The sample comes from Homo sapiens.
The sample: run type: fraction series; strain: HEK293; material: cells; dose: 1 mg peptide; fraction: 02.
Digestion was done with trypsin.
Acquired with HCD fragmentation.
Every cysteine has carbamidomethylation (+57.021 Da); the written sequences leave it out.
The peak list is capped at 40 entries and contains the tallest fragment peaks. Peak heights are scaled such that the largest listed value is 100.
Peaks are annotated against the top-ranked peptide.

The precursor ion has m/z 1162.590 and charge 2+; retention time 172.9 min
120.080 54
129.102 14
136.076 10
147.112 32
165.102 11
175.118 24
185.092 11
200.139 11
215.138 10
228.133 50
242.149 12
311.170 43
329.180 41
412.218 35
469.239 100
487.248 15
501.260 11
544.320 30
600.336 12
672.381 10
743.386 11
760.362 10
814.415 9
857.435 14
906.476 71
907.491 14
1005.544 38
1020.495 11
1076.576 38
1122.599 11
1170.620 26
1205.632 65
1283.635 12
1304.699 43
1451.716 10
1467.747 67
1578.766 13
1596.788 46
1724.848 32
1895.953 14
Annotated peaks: 147.112 y(1) +K, 544.320 y(4) +HFI, 672.381 y(5) +Q, 906.476 y(7) +SF, 1005.544 y(8) +V, 1076.576 y(9) +A, 1205.632 y(10) +E, 1304.699 y(11) +V, 1467.747 y(12) +Y, 1596.788 y(13) +E, 1724.848 y(14) +Q, 228.133 b(2) +(carb)-AI, 329.180 b(3) +T, 487.248 b(5) +TG, 600.336 b(6) +L, 857.435 b(8) +QE, 1020.495 b(9) +Y, 129.102 y(1)-18, 1578.766 y(13)-18, 311.170 b(3)-18, 412.218 b(4)-18, 469.239 b(5)-18, 200.139 a(2), 215.138 int. IT, 242.149 int. LQ, 120.080 F immonium, 136.076 Y immonium
Likeliest peptide: (carb)-AITTGLQEYVEAVSFQHFIK
Probability correct: 99%
PTMs: carbamylation on the N-terminus
Chemical formula: C107H162N26O32
Calculated mass: 2323.1848 Da
Matched intensity: 84%
Backbone bonds with an ion: 14 of 19
Protein: Translin-associated protein X (TSNAX, Q99598)
Protein positions: 119-138
Protein's organism: Homo sapiens
Residues the ladder does not order: A1-I2, T4-G5, S14-F15, H17-I19